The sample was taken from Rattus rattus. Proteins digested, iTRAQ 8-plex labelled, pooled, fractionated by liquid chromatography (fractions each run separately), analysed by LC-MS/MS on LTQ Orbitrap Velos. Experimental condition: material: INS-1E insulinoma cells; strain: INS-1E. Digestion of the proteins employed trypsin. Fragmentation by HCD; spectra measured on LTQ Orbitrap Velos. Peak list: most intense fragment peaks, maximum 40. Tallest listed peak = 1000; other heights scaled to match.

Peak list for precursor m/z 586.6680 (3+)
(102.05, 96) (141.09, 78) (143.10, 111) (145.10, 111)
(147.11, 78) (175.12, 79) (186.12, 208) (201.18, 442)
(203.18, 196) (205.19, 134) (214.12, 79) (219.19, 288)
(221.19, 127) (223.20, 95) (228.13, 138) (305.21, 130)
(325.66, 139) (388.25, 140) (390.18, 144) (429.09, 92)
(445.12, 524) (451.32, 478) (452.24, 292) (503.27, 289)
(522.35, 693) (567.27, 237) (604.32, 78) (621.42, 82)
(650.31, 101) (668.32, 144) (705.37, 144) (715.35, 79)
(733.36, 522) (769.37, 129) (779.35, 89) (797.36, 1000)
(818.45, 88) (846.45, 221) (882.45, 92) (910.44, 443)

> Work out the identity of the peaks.
451.32 -> y1 | 522.35 -> y2 | 621.42 -> y3 | 452.24 -> b1 | 567.27 -> b2 | 668.32 -> b3 | 797.36 -> b4 | 910.44 -> b5 | 503.27 -> b2-CH4SO | 604.32 -> b3-CH4SO | 650.31 -> b3-H2O | 733.36 -> b4-CH4SO | 779.35 -> b4-H2O | 846.45 -> b5-CH4SO | 769.37 -> a4 | 882.45 -> a5 | 186.12 -> NV-CO internal | 214.12 -> NV internal | 228.13 -> LN internal | 102.05 -> imm. E | 305.21 -> tag ion

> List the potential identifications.
(itraq8)-M(ox)DTELLNVAK(itraq8) - 0.99

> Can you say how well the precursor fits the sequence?
Compared with the calculated m/z (586.6691), the error amounts to -1.9 ppm.

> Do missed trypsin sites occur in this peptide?
None.

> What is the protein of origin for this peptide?
Telomerase protein component 1 (Tep1, O08653, Rattus norvegicus), residues 802 to 811.